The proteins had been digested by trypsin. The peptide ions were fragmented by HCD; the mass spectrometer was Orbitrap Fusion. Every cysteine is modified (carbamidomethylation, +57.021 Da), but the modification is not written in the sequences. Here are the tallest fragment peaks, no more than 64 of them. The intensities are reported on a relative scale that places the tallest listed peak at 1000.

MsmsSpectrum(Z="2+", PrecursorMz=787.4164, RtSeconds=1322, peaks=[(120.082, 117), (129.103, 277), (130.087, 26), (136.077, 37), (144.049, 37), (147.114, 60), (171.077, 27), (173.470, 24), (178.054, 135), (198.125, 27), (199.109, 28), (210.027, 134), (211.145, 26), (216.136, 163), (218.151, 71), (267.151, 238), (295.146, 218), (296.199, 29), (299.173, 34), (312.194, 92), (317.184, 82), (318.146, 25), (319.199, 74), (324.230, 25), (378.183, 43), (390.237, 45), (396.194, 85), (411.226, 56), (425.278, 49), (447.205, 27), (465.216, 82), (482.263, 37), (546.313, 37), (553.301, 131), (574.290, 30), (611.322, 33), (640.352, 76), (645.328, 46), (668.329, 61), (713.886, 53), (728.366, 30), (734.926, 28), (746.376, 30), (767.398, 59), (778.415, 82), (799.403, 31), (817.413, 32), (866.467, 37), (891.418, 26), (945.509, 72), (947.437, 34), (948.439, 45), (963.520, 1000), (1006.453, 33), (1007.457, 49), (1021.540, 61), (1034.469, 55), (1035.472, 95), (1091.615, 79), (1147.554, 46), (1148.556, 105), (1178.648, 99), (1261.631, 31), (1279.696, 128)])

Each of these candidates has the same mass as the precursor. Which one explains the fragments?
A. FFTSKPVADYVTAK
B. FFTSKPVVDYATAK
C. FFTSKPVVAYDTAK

Answer: B
b and y ion matches: 16 for A, 20 for B and 17 for C.

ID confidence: 0.99
Fragment annotation: 120.082 F immonium; 129.103 y1-H2O; 130.087 y1-NH3; 136.077 Y immonium; 147.114 y1; 198.125 int. SK-H2O; 216.136 int. SK; 218.151 y2; 267.151 a2; 295.146 b2; 296.199 int. PVV; 299.173 int. TSK-H2O; 317.184 int. TSK; 319.199 y3; 378.183 b3-H2O; 390.237 y4; 396.194 b3; 411.226 int. PVVD; 465.216 b4-H2O; 482.263 y9^2; 546.313 y10^2; 553.301 y5; 574.290 int. PVVDY; 611.322 b5; 640.352 y12^2; 645.328 int. PVVDYA; 668.329 y6; 713.886 y13^2; 767.398 y7; 778.415 precursor-H2O^2; 866.467 y8; 945.509 y9-H2O; 963.520 y9; 1021.540 b9; 1091.615 y10; 1178.648 y11; 1279.696 y12